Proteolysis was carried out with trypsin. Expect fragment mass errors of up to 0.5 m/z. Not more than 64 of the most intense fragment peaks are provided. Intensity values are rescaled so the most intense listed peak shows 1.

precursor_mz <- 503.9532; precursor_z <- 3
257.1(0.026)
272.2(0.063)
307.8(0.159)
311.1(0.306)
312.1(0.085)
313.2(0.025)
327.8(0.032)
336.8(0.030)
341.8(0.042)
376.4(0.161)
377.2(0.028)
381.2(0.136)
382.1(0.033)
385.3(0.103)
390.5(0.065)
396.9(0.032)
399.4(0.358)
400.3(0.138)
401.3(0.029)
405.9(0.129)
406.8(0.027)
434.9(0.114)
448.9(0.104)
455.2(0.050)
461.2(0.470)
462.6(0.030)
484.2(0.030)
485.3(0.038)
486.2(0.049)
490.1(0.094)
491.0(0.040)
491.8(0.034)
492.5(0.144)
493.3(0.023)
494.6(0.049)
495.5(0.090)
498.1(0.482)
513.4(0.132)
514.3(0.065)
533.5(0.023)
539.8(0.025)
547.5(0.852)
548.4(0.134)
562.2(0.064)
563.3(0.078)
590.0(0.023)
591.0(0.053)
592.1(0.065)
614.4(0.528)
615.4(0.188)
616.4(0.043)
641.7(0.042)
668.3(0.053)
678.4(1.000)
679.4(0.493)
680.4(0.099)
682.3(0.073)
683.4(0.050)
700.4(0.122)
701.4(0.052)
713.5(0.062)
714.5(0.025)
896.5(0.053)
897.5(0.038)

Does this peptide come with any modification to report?
No modifications to list.

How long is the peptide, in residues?
Length: 12 residues.

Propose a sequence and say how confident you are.
EVREWPVTLKPR
ID confidence: 99%

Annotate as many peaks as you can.
614.4 (y5+), 498.1 (precursor-H2O+++), 461.2 (y11+++), 399.4 (b6++), 615.4 (y5+ isotope), 307.8 (y5++), 400.3 (y3+), 513.4 (y4+), 405.9 (y7++), 700.4 (b5+), 448.9 (b7++), 385.3 (b3+), 563.3 (y9++), 272.2 (y2+), 713.5 (y6+), 896.5 (b7+), 701.4 (b5+ isotope), 897.5 (b7+ isotope), 401.3 (y3+ isotope), 714.5 (y6+ isotope)

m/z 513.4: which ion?
m/z 513.4 = y4+; the last 4 residues (LKPR), charge 1+.

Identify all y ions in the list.
y2, y3, y4, y5, y6, y7, y9 and y11.

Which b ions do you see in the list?
b3, b5, b6 and b7.